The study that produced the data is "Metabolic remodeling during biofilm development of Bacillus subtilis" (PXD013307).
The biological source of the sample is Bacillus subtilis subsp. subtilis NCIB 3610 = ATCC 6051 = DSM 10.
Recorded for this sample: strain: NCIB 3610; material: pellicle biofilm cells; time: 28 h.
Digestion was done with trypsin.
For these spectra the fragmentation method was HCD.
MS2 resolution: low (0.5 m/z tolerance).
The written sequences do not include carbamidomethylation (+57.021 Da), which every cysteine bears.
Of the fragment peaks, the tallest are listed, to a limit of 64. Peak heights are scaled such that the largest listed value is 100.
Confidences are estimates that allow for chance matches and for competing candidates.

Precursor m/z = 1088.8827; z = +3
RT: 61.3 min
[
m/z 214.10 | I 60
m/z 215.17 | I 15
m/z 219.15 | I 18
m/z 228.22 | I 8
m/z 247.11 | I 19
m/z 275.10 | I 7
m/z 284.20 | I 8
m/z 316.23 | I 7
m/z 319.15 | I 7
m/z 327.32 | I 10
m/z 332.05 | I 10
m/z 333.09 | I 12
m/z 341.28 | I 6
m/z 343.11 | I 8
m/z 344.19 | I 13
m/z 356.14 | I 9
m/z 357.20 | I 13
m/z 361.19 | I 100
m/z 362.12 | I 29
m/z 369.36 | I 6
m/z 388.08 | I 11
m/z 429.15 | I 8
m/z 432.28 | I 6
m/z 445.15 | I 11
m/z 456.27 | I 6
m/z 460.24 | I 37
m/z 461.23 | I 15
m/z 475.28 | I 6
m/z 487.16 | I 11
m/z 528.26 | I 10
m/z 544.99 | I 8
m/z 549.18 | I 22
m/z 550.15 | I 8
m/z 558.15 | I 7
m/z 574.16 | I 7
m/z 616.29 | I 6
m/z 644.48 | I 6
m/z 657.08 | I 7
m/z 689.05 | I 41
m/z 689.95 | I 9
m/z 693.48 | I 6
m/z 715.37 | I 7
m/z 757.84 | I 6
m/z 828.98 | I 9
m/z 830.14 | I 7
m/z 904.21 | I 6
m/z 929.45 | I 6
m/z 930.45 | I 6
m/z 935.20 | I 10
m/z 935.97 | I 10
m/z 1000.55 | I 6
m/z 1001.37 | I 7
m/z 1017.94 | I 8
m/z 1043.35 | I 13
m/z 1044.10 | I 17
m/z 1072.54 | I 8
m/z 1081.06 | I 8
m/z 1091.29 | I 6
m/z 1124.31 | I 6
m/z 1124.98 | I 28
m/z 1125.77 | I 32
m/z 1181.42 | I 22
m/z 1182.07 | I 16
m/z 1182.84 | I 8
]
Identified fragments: y11^2 (689.05), y15^2 (935.20), y17^2 (1043.35), y18^2 (1124.98), y19^2 (1181.42), b2 (214.10), b3 (361.19), b4 (460.24), b3-H2O (343.11), b3-NH3 (344.19), b9-NH3 (1000.55), a3 (333.09), a4 (432.28), b3 isotope (362.12), b4 isotope (461.23)
Leading candidate: NVFVLSDEIYSELTYDRPHYSIATYLR
Conf.: 0.90
Mods: none | Monoisotopic mass: 3263.6139 Da | Taxon: Bacillus subtilis | Neutral mass: 3263.626 Da